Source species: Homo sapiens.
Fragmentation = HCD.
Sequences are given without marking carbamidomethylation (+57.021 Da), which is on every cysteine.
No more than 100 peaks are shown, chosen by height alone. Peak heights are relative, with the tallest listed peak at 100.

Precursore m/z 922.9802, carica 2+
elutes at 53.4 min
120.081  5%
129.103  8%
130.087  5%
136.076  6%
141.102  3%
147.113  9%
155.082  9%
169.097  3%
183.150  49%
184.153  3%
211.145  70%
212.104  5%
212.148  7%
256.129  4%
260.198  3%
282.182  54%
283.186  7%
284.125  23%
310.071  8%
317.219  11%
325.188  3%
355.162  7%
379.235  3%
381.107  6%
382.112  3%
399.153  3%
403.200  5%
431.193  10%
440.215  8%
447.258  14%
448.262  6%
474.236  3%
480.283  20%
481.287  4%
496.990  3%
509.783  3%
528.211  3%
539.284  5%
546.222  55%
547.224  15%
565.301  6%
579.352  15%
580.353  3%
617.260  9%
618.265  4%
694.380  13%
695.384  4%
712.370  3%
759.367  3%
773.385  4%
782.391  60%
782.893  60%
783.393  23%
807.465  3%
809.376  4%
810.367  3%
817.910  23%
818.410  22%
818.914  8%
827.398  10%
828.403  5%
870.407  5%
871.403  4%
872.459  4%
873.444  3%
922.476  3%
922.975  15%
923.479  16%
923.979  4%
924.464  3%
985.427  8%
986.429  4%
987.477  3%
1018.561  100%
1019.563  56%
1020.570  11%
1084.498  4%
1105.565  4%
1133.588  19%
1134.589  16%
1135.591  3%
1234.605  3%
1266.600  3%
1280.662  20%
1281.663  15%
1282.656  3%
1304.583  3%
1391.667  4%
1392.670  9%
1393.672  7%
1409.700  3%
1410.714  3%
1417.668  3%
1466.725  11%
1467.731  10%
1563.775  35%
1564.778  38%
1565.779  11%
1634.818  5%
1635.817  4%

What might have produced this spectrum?
PLAPGEFDPNIDVYGIK [confident, 99%]

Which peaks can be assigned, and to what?
120.081 = Imm-F, 129.103 = y1-H2O, 130.087 = y1-NH3, 136.076 = Imm-Y, 141.102 = AP-CO internal, 147.113 = y1, 155.082 = PG internal, 169.097 = AP internal, 183.150 = a2, 184.153 = a2 isotope, 211.145 = b2, 212.104 = PN internal, 212.148 = b2 isotope, 260.198 = y2, 282.182 = b3, 283.186 = b3 isotope, 284.125 = PGE internal, 317.219 = y3, 325.188 = PNI internal, 355.162 = APGE internal, 379.235 = b4, 431.193 = PGEF internal, 440.215 = DPNI internal, 480.283 = y4, 481.287 = y4 isotope, 509.783 = y9^2+, 539.284 = PNIDV internal, 546.222 = PGEFD internal, 547.224 = PGEFD internal isotope, 565.301 = b6, 579.352 = y5, 580.353 = y5 isotope, 694.380 = y6, 695.384 = y6 isotope, 712.370 = b7, 773.385 = y14-H2O^2+, 782.391 = y14^2+, 782.893 = y14^2+ isotope, 783.393 = y14^2+ 2nd isotope, 807.465 = y7, 817.910 = y15^2+, 818.410 = y15^2+ isotope, 818.914 = y15^2+ 2nd isotope, 827.398 = b8, 828.403 = b8 isotope, 922.975 = precursor^2+, 923.479 = precursor^2+ isotope, 923.979 = precursor^2+ 2nd isotope, 1018.561 = y9, 1019.563 = y9 isotope, 1020.570 = y9 2nd isotope, 1133.588 = y10, 1134.589 = y10 isotope, 1135.591 = y10 2nd isotope, 1266.600 = b12, 1280.662 = y11, 1281.663 = y11 isotope, 1282.656 = y11 2nd isotope, 1392.670 = y12-NH3, 1393.672 = y12-NH3 isotope, 1409.700 = y12, 1410.714 = y12 isotope, 1466.725 = y13, 1467.731 = y13 isotope, 1563.775 = y14, 1564.778 = y14 isotope, 1565.779 = y14 2nd isotope, 1634.818 = y15, 1635.817 = y15 isotope

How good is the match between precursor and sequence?
Error in ppm: +5.5 (calculated m/z 922.9751).